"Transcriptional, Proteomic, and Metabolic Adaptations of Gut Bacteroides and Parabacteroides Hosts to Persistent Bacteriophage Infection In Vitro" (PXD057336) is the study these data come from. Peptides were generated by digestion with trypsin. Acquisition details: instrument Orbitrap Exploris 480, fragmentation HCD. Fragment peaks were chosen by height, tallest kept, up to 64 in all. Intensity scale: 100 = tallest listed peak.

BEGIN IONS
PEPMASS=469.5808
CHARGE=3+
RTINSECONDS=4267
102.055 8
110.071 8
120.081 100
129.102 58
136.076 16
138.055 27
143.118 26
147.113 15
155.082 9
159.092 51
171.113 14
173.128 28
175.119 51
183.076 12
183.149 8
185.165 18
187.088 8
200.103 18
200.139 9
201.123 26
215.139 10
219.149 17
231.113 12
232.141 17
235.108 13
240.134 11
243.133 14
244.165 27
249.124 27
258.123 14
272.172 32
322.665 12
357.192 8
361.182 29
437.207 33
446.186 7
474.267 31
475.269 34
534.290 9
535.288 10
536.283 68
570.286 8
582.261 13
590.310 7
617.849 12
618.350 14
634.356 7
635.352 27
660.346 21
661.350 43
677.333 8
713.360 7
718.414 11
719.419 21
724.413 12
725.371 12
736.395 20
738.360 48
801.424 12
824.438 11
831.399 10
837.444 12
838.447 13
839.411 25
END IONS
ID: AQEAGITTVVFDR
Confidence: firm
PTMs: none; Elemental formula: C61H99N17O21; Error: +0.3 ppm; Cleavages seen: 6 of 12; Precursor neutral mass: 1405.721 Da; Order taken from the database: A1-Q2, E3-I6, V10-D12
Marked peaks: y1 at 175.12; y4 at 536.28; y5 at 635.35; y6 at 736.40; y7 at 837.44; b2 at 200.10; b6 at 570.29; b2-NH3 at 183.08; E immonium at 102.06; F immonium at 120.08